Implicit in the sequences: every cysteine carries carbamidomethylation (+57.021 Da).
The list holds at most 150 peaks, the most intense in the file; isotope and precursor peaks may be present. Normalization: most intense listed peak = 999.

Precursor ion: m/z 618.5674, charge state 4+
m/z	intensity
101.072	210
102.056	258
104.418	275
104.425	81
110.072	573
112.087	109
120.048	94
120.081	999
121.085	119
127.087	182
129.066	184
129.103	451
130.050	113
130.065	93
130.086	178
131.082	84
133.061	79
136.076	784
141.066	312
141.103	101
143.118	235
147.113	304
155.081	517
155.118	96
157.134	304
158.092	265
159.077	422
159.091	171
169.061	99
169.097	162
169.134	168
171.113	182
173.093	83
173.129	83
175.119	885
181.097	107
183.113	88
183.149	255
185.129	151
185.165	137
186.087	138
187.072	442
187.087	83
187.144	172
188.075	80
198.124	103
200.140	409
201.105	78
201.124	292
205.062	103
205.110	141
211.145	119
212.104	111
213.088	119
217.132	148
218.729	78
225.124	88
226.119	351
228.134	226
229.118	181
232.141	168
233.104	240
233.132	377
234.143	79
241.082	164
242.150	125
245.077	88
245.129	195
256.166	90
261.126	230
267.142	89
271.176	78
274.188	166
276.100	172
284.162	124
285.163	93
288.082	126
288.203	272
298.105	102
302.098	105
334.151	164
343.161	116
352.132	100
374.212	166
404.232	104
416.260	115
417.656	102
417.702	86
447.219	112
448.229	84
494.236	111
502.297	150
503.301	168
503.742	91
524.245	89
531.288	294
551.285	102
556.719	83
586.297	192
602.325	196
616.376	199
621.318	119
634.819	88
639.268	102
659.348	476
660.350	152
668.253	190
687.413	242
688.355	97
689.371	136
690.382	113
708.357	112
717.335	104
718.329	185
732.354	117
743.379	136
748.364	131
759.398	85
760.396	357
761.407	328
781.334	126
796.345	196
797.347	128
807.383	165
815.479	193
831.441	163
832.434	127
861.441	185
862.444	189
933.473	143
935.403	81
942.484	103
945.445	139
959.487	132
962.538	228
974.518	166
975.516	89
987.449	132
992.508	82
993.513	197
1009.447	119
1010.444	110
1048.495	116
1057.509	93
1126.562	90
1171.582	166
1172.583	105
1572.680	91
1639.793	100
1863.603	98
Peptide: VETHNHPTAIAPFPGAATGAGGEIR - 99%
Modified residues: none | Formula: C108H167N33O34 | Mass error: +2.1 ppm | Matched intensity: 27% | Bond coverage: 13 of 24 | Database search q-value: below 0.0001 | Taxon: Bordetella bronchiseptica | Residues whose order the peaks leave open: V1-E2, T3-H6, P7-A9, I10-A11, G15-A17, G21-E23
Interpreted peaks:
- 102.056: imm. E
- 110.072: imm. H
- 112.087: imm. R-NH3
- 120.081: imm. F
- 121.085: imm. F M+1
- 158.092: y1-NH3+
- 175.119: y1+
- 186.087: int. GAG
- 201.124: a2+
- 226.119: int. PGA
- 229.118: b2+
- 256.166: int. AIA
- 271.176: y2-NH3+
- 288.203: y2+
- 494.236: b9++
- 531.288: y5+
- 586.297: b11++
- 602.325: y6+
- 634.819: b12++
- 659.348: y7+
- 660.350: y7+ M+1
- 708.357: b13++
- 718.329: b6+
- 748.364: b14-NH3++
- 760.396: y8+
- 959.487: y11+
- 1171.582: b11+
- 1172.583: b11+ M+1
Apparently also in the isolation window: AGM(ox)FQATVALGR (2+), giving b2+ 129.066, y2+ 232.141, b3+ 276.100, y4+ 416.260, y6+ 616.376, y7+ 687.413, y8+ 815.479, y9+ 962.538

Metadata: The biological material was derived from Bordetella bronchiseptica. The sample: material: cells; medium: Stainer-Scholte medium. Protein cleavage by trypsin. The instrument was Q Exactive.